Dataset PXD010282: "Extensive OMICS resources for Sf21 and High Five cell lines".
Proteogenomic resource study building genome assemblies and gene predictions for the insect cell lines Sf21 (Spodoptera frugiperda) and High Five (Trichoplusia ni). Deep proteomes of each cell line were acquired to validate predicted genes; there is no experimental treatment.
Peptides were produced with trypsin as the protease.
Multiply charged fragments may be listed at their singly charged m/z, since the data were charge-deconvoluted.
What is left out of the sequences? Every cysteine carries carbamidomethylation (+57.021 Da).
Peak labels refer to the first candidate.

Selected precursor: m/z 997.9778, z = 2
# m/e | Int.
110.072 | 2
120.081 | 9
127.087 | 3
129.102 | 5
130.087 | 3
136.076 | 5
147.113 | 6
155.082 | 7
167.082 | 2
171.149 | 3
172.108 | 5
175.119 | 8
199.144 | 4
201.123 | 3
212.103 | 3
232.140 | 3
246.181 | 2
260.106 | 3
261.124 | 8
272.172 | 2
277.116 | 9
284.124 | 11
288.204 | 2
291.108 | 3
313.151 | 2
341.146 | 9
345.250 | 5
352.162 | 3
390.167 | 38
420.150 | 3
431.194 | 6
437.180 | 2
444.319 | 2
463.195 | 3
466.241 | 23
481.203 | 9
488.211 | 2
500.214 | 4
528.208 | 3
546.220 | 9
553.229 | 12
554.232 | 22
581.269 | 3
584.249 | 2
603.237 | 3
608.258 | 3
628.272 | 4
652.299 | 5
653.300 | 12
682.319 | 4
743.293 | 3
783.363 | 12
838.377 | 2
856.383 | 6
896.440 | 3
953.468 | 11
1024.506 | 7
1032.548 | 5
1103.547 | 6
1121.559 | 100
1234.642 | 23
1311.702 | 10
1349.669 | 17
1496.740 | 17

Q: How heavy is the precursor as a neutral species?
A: With 1.00728 as the proton mass, (m/z − 1.00728) × 2 = 1993.941 Da.

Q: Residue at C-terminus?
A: R, arginine.

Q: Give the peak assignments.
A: 175.119 y1 +R, 232.140 y2 +G, 466.241 y4 +SF, 581.269 y5 +D, 682.319 y6 +T, 783.363 y7 +T, 896.440 y8 +I, 953.468 y9 +G, 1024.506 y10 +A, 1121.559 y11 +P, 1234.642 y12 +L, 1349.669 y13 +D, 1496.740 y14 +F, 313.151 b4, 1103.547 y11-18, 352.162 b5-18, 481.203 b6-18, 628.272 b7-18, 743.293 b8-18, 856.383 b9-18, 127.087 int GP-28, 155.082 int GP, 212.103 int GPG, 277.116 int EF, 284.124 int PGE, 341.146 int GPGE, 431.194 int PGEF, 546.220 int PGEFD, 120.081 F immonium

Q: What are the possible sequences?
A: GTGPGEFDLPAGITTDSFGR (almost certain, 99%)

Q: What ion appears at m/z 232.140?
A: The ion y2 gives the peak at m/z 232.140; it corresponds to the last 2 residues (GR), charge 1+.